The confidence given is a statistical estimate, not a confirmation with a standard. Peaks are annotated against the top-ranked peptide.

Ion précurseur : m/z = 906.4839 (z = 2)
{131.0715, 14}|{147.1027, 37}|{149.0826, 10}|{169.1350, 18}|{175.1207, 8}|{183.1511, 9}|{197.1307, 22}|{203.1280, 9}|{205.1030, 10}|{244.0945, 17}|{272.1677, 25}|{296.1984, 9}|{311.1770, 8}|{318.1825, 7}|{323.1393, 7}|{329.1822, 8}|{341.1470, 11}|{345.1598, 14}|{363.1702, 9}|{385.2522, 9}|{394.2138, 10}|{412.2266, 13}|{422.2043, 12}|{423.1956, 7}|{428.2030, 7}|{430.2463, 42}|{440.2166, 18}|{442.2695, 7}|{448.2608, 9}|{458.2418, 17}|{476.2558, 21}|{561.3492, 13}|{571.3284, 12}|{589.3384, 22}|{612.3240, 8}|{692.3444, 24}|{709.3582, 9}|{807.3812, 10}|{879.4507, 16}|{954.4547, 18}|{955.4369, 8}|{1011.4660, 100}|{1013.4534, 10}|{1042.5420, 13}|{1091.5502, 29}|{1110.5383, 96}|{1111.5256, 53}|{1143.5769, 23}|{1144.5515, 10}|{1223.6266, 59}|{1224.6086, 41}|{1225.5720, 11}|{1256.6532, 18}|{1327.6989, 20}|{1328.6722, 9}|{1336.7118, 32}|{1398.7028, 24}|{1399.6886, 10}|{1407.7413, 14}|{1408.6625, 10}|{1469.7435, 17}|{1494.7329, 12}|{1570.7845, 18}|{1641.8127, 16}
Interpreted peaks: y1 +R (175.1207), y2 +P (272.1677), y4 +GT (430.2463), y6 +FD (692.3444), y7 +D (807.3812), y8 +F (954.4547), y9 +G (1011.4660), y10 +V (1110.5383), y11 +I (1223.6266), y11^2 (612.3240), y12 +L (1336.7118), y13 +A (1407.7413), b2 +FG (205.1030), b3 +I (318.1825), b5 +SA (476.2558), b6 +L (589.3384), y4-H2O (412.2266), b5-H2O (458.2418), b6-H2O (571.3284), a5 (448.2608), a6 (561.3492), int. ISAL (385.2522)
Best hit: FGISALIVGFDFDGTPR
ID confidence: 99%
Formula: C85H126N20O24; Calculated mass: 1810.9254 Da; Error: +15.4 ppm; Source protein: Proteasome subunit alpha type-7 (PSMA7, O14818); Protein positions: 127-143; Protein's organism: Homo sapiens; Order not fixed by the main ion series: F1-G2, F12-D13, G14-T15

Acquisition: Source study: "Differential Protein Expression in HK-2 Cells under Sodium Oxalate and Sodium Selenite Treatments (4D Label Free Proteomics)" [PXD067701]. organism=Homo sapiens. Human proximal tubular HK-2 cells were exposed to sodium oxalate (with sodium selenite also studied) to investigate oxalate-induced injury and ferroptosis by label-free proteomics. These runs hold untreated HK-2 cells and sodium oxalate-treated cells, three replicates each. Sample details: strain: HK-2; material: cells. The peptides come from proteins digested with trypsin. Run on Q Exactive, fragmented with HCD.